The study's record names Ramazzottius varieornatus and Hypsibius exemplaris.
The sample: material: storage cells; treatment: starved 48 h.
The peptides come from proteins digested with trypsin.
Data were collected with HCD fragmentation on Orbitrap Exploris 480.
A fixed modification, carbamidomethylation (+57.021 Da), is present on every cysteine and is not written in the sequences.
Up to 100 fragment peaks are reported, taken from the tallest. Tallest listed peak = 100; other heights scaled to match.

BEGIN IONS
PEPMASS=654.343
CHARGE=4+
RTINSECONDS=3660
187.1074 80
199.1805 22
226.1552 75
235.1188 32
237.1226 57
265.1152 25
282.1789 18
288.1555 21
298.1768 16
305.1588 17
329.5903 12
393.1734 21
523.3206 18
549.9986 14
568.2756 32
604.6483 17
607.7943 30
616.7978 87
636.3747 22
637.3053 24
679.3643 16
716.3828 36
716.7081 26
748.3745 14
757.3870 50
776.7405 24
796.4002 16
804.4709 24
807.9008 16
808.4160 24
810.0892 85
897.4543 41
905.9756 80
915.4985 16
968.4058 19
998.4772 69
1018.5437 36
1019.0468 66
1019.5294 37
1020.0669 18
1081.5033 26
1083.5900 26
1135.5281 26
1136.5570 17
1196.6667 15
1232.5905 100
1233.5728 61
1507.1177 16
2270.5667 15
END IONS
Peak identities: 998.48 (y8), 1135.53 (y9 +H), 568.28 (y9²⁺), 1232.59 (y10 +P), 616.80 (y10²⁺), 757.39 (y13²⁺ +PAL), 905.98 (y16²⁺ +PVT), 1018.54 (y18²⁺ +PK), 679.36 (y18³⁺), 810.09 (y21³⁺ +TYQ), 187.11 (b2 +SV), 288.16 (b3 +T), 607.79 (y10-H2O²⁺), 748.37 (y13-H2O²⁺), 897.45 (y16-NH3²⁺), 1083.59 (b10-H2O), 226.16 (int. PK), 235.12 (int. PH), 282.18 (int. PAL), 298.18 (int. PVT), 393.17 (int. TYQ), 523.32 (int. PKPVT), 1019.05 (y18²⁺+i)
Peptide matches:
- SVTYQPKPVTPALPHTTTQW[+3.9949]TEK | 0.35
- none of these | 0.65
Precursor neutral mass: 2613.343 Da